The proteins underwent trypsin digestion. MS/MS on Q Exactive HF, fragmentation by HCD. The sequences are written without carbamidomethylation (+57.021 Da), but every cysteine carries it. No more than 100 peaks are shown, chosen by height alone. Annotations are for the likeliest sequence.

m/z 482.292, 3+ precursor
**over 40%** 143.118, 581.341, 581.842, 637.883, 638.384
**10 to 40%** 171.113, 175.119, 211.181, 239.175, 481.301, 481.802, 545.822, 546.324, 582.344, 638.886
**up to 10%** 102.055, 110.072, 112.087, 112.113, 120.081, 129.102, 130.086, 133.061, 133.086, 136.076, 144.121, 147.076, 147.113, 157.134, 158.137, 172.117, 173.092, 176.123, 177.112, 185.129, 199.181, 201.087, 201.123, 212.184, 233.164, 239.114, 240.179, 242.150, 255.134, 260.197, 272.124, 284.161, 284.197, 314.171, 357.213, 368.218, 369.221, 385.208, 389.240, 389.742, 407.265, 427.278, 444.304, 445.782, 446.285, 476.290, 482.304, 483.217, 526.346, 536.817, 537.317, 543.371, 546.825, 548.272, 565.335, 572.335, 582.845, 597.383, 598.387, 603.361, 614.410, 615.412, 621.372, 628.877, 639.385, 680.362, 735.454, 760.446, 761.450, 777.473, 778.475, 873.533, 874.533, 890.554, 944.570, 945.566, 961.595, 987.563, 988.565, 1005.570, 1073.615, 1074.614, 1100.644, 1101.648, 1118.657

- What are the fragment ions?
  [(175.119, "y1 +R"), (444.304, "y3 +LR"), (543.371, "y4 +V"), (614.410, "y5 +A"), (777.473, "y6 +Y"), (389.240, "y6^2"), (890.554, "y7 +I"), (445.782, "y7^2"), (961.595, "y8 +A"), (545.822, "y9^2 +E"), (581.341, "y10^2 +A"), (637.883, "y11^2 +I"), (171.113, "b2 +GI"), (284.197, "b3 +I"), (427.278, "y3-NH3"), (526.346, "y4-NH3"), (597.383, "y5-NH3"), (760.446, "y6-NH3"), (873.533, "y7-NH3"), (944.570, "y8-NH3"), (1073.615, "y9-NH3"), (536.817, "y9-H2O^2"), (572.335, "y10-H2O^2"), (628.877, "y11-H2O^2"), (143.118, "a2"), (476.290, "precursor-H2O^3"), (157.134, "int IA-CO"), (173.092, "int AE-CO"), (185.129, "int IA"), (201.087, "int AE"), (272.124, "int AEA"), (314.171, "int IAE"), (385.208, "int IAEA"), (102.055, "imm(E)"), (112.087, "imm(R-NH3)"), (136.076, "imm(Y)"), (144.121, "a2 13C"), (158.137, "int IA-CO 13C"), (172.117, "b2 13C"), (176.123, "y1 13C"), (389.742, "y6^2 13C"), (446.285, "y7^2 13C"), (537.317, "y9-H2O^2 13C"), (546.324, "y9^2 13C"), (546.825, "y9^2 13C2"), (581.842, "y10^2 13C"), (582.344, "y10^2 13C2"), (582.845, "y10^2 13C3"), (598.387, "y5-NH3 13C"), (615.412, "y5 13C"), (638.384, "y11^2 13C"), (638.886, "y11^2 13C2"), (639.385, "y11^2 13C3"), (761.450, "y6-NH3 13C"), (778.475, "y6 13C"), (874.533, "y7-NH3 13C"), (945.566, "y8-NH3 13C"), (1074.614, "y9-NH3 13C")]

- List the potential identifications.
  GIIAEAIYAVLRR - 99%

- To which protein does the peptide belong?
  RsmB/NOP family class I SAM-dependent RNA methyltransferase (sun1, Q0K7A5), residues 89 to 101.

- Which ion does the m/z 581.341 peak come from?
  m/z 581.341 is due to y10^2, that is, the last 10 residues (AEAIYAVLRR), charge 2+.